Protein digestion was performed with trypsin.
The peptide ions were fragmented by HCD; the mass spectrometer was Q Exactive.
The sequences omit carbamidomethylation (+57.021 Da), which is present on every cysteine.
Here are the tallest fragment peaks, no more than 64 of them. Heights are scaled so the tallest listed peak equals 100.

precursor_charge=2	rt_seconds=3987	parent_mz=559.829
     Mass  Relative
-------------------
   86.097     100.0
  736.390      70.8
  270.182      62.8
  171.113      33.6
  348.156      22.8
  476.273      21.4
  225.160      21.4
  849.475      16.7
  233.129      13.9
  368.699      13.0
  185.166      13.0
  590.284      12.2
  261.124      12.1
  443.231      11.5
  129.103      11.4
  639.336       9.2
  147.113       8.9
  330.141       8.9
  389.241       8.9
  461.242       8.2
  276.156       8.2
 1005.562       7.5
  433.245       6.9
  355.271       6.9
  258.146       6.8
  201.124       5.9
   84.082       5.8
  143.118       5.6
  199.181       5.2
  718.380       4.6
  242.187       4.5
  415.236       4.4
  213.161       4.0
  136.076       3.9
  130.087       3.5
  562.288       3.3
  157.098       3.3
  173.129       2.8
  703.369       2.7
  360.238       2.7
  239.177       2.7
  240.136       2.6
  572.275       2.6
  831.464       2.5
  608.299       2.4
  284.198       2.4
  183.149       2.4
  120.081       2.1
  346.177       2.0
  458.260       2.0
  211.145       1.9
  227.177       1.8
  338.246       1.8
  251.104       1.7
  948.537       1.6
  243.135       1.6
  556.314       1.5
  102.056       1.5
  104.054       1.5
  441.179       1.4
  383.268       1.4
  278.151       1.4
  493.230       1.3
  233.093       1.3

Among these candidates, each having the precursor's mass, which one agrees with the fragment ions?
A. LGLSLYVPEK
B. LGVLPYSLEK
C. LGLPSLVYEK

It's B: LGVLPYSLEK. Matched b and y ions: 6 for A, 13 for B and 6 for C.

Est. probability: 99%
Fragment annotation:
147.113: y1
276.156: y2
389.241: y3
476.273: y4
639.336: y5
736.390: y6
368.699: y6^2+
849.475: y7
948.537: y8
1005.562: y9
171.113: b2
270.182: b3
383.268: b4
129.103: y1-H2O
130.087: y1-NH3
258.146: y2-H2O
458.260: y4-H2O
718.380: y6-H2O
831.464: y7-H2O
143.118: a2
242.187: a3
355.271: a4
157.098: internal-GV
173.129: internal-SL-CO
183.149: internal-LP-CO
185.166: internal-VL-CO
201.124: internal-SL
211.145: internal-LP
213.161: internal-VL
233.093: internal-YS-H2O
233.129: internal-PY-CO
243.135: internal-LE
251.104: internal-YS
261.124: internal-PY
348.156: internal-PYS
461.242: internal-LPYS
493.230: internal-YSLE
590.284: internal-PYSLE
84.082: Imm-K-NH3
86.097: Imm-L/I
102.056: Imm-E
136.076: Imm-Y